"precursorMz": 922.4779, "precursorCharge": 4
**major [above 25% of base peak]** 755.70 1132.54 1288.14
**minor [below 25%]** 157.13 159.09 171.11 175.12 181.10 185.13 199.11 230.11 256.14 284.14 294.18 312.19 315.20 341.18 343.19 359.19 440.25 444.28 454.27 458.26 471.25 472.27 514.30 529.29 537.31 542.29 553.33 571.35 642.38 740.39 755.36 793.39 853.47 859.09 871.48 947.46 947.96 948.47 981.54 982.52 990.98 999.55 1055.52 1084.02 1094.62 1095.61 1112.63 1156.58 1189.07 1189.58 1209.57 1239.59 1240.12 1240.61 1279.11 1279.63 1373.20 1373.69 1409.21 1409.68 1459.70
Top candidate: IASSIVAQTAGIPTLPWSGSGLRVDWQENDFSKR (99%)
Explained intensity: 86% | Cleavages seen: 18 of 33 | From protein: Acetyl-CoA carboxylase 1 (ACACA, Q13085) | Protein positions: 244-277 | Protein's organism: Homo sapiens | Order not fixed by the main ion series: I1-A2, Q8-T9, G19-D25, W26-D30, F31-K33
Assigned peaks: a2 at 157.13, imm W at 159.09, int VA at 171.11, y1 at 175.12, int PT-H2O at 181.10, b2 at 185.13, int PT at 199.11, int QT at 230.11, int PW-CO at 256.14, int PW at 284.14, int IPT-H2O at 294.18, int IPT at 312.19, b4-H2O at 341.18, int TAGI at 343.19, b4 at 359.19, a5 at 444.28, b5-H2O at 454.27, b5 at 472.27, y4 at 537.31, b6-H2O at 553.33, b6 at 571.35, b7 at 642.38, y19^3 at 755.36, y19^3 iso1 at 755.70, b9-H2O at 853.47, y22^3 at 859.09, b9 at 871.48, y16^2 at 947.46, y16^2 iso1 at 947.96, b11-H2O at 981.54, b11-NH3 at 982.52, y17^2 at 990.98, b11 at 999.55, y18^2 at 1084.02, b12-H2O at 1094.62, b12-NH3 at 1095.61, b12 at 1112.63, y19^2 at 1132.54, y20^2 at 1189.07, y20^2 iso1 at 1189.58, y9 at 1209.57, y21^2 at 1239.59, y22-H2O^2 at 1279.11, y22-NH3^2 at 1279.63, y22^2 at 1288.14, y24^2 at 1373.20, y24^2 iso1 at 1373.69

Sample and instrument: Derived from Homo sapiens. Enzyme used for proteolysis: trypsin. How were the ions fragmented? By HCD.